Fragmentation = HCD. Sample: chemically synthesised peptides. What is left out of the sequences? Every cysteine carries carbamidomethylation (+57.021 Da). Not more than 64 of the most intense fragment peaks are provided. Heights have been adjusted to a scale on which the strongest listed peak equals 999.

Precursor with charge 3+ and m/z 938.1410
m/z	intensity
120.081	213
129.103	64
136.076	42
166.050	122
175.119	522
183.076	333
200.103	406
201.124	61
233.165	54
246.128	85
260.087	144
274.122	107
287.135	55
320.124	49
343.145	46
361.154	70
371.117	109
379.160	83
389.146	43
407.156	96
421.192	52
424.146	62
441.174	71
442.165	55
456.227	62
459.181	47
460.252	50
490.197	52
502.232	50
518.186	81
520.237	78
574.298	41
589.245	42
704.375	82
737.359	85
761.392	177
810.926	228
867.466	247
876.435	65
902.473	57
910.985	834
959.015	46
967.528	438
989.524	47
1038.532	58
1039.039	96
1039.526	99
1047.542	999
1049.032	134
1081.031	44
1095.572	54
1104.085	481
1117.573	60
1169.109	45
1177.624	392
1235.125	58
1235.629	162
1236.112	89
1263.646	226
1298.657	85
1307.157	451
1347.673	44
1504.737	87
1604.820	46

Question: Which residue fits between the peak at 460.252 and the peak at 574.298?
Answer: The distance between the peaks is 114.046, which fits the residue mass of asparagine (N), 114.043.

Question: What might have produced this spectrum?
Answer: {"AQSGDFLCISLVNSSVQLRYNLGDR": 0.99}

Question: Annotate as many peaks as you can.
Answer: 120.08 [F immonium], 136.08 [Y immonium], 175.12 [y1], 183.08 [b2-NH3], 200.10 [b2], 201.12 [internal IS], 246.13 [internal LC-CO], 260.09 [internal SGD], 274.12 [internal LC], 287.14 [b3], 320.12 [internal GDF], 343.15 [internal CIS-H2O], 361.15 [internal CIS], 407.16 [internal SGDF], 421.19 [internal FLC], 441.17 [b5-H2O], 459.18 [b5], 460.25 [y4], 574.30 [y5], 704.38 [y12++], 737.36 [y6], 761.39 [y13++], 810.93 [y14++], 867.47 [y15++], 876.44 [y7-NH3], 902.47 [y16-NH3++], 910.99 [y16++], 959.02 [y17-NH3++], 967.53 [y17++], 989.52 [y8-NH3], 1038.53 [b19++], 1039.04 [b19++ M+1], 1047.54 [y18++], 1095.57 [y19-NH3++], 1104.09 [y19++], 1117.57 [y9-NH3], 1169.11 [y20-NH3++], 1177.62 [y20++], 1235.13 [y21++], 1235.63 [y21++ M+1], 1263.65 [y22++], 1298.66 [y23-NH3++], 1307.16 [y23++]

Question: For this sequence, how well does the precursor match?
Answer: Computed m/z 938.1397, giving +1.3 ppm error.